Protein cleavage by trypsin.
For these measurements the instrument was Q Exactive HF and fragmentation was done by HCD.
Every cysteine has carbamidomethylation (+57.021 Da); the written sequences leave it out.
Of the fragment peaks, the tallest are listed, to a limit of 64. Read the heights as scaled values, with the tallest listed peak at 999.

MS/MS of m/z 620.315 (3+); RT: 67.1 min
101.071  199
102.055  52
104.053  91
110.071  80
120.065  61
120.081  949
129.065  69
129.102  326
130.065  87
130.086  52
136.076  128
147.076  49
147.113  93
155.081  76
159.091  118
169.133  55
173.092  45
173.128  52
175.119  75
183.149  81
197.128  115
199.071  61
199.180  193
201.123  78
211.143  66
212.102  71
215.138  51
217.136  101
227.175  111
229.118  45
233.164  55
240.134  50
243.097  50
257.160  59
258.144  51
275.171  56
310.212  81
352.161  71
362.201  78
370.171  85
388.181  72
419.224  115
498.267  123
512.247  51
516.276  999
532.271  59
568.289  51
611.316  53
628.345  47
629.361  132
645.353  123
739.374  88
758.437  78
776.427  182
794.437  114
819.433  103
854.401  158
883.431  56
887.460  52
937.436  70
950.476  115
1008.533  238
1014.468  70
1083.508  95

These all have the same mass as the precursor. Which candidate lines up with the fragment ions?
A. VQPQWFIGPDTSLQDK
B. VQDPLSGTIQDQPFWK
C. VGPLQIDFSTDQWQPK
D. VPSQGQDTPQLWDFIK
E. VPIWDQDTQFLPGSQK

Select E (VPIWDQDTQFLPGSQK). Matched fragment ions of the b and y series: 1 for A, 1 for B, 1 for C, 2 for D and 13 for E.

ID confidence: 0.99
Assignments:
m/z 101.071: Imm-Q
m/z 120.081: Imm-F
m/z 129.102: y1-H2O
m/z 130.086: y1-NH3
m/z 147.113: y1
m/z 155.081: internal PG
m/z 159.091: Imm-W
m/z 169.133: a2
m/z 173.092: y3-NH3^2
m/z 183.149: internal PI-CO
m/z 197.128: b2
m/z 211.143: internal PI
m/z 257.160: y2-H2O
m/z 258.144: y2-NH3
m/z 275.171: y2
m/z 310.212: b3
m/z 362.201: y3
m/z 370.171: internal PGSQ
m/z 419.224: y4
m/z 498.267: y5-H2O
m/z 512.247: internal PIWD
m/z 516.276: y5
m/z 611.316: b5
m/z 629.361: y6
m/z 739.374: b6
m/z 776.427: y7
m/z 854.401: b7
m/z 887.460: y8-NH3
m/z 937.436: b8-H2O
m/z 1083.508: b9